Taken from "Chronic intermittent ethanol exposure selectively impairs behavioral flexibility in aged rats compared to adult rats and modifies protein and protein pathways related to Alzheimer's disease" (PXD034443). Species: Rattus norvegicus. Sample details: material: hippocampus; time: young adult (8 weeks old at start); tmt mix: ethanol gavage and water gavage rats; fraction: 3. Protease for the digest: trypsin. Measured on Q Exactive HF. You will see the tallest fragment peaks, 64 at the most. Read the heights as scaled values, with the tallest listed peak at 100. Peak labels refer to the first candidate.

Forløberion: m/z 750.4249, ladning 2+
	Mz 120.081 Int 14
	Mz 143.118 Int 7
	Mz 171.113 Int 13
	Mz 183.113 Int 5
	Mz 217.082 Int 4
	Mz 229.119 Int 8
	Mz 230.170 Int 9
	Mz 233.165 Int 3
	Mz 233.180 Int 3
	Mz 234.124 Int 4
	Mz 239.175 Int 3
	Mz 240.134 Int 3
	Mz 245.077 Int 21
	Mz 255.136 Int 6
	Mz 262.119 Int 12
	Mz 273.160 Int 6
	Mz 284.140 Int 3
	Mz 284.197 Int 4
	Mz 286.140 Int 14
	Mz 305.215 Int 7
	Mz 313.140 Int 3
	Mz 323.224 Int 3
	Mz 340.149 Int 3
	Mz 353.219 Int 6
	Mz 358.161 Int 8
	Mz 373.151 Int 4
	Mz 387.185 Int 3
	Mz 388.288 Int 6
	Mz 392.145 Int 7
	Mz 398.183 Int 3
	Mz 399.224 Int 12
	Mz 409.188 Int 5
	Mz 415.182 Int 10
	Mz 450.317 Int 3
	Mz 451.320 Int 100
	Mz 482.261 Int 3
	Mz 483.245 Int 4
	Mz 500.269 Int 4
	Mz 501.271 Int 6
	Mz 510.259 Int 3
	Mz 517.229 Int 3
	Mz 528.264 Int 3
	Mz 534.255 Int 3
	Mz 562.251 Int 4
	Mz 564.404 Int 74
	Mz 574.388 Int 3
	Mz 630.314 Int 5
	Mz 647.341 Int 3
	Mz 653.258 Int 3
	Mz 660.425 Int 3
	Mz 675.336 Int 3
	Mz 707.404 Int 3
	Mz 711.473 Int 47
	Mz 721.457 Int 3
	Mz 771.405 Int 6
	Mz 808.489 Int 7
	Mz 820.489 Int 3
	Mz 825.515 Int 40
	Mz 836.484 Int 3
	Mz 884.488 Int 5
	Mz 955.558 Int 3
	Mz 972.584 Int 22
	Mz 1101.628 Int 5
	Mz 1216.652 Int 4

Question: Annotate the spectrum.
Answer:
imm F 120.081
a2 143.118
b2 171.113
internal DE-CO 217.082
internal LD 229.119
internal FN-CO 234.124
internal DE 245.077
internal FN 262.119
b3 284.197
internal GLD 286.140
cleaved tag 305.215
internal LDE-H2O 340.149
internal LDE 358.161
internal DEF 392.145
b4 399.224
internal FNF 409.188
internal GLDE 415.182
y1 451.320
a5 500.269
b5-H2O 510.259
b5 528.264
y2 564.404
a6 647.341
b6 675.336
y3 711.473
y4-NH3 808.489
y4 825.515
y5-NH3 955.558
y5 972.584
y6 1101.628
y7 1216.652

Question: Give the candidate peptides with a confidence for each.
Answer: LGLDEFNFIK[+304.2071]
Chance of being right: 99%
Other candidates: none found

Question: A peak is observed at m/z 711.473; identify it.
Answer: Assignment for m/z 711.473: y3, i.e. the last 3 residues (FIK), charge 1+.

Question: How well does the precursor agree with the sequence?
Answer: Since the calculated m/z is 750.4251, the error works out to -0.2 ppm.